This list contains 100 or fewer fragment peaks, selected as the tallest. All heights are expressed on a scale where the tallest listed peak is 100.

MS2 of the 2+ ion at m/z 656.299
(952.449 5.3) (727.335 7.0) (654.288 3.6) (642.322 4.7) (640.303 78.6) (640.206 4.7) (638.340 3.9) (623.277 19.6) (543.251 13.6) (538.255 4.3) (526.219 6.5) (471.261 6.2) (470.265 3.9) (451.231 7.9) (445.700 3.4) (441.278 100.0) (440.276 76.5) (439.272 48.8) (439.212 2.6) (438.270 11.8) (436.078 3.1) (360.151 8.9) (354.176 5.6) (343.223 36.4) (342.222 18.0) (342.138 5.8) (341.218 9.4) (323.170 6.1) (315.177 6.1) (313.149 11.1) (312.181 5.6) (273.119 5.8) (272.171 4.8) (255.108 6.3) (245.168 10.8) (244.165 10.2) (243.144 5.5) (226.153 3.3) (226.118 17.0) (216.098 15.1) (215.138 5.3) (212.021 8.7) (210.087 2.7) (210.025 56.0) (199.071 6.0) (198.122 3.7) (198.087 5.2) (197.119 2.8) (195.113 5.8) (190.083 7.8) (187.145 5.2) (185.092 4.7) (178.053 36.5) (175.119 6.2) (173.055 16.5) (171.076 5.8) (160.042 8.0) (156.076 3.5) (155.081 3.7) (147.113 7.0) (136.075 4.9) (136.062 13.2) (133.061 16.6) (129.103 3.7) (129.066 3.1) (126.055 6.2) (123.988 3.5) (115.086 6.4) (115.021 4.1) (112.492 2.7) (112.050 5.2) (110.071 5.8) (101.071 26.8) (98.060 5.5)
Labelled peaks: {"y1+ +N": 133.061, "y2+ +G": 190.083, "y6+": 543.251, "y7+ +P": 640.303, "y8+ +S": 727.335, "y10+ +PQ": 952.449, "b3+ +GSQ": 273.119, "b4+ +S": 360.151, "y2-NH3+": 173.055, "y6-NH3+": 526.219, "y7-NH3+": 623.277, "b3-H2O+": 255.108, "b4-H2O+": 342.138, "b7-H2O+": 654.288, "PGA internal": 226.118, "QSP internal": 313.149, "PPGA internal": 323.170, "PGAQ internal": 354.176, "PPGAQ internal": 451.231, "imm(Q)": 101.071}
Interpretation: GSQSPQSPPGAQGN
How sure: 99%
Runners-up: -
Formula: C52H82N18O22
Calculated mass: 1310.5851 Da
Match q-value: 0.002
From protein: Sperm mitochondrial-associated cysteine-rich protein (Smcp, P15265)
Taxon: Mus musculus
Observed mass: 1310.583 Da
Residues the ladder does not order: G1-Q3, P5-Q6, P9-Q12

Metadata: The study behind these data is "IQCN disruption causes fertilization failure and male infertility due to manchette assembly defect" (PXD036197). The sample originates from Mus musculus. Sample conditions: strain: C57BL/6J; material: testis; time: 8 weeks of age; extract: calmodulin immunoprecipitation eluate. The digesting enzyme was trypsin. Spectrometer: Q Exactive HF. The peak lists were processed by MaxQuant, which moves fragments of known charge to their 1+ m/z.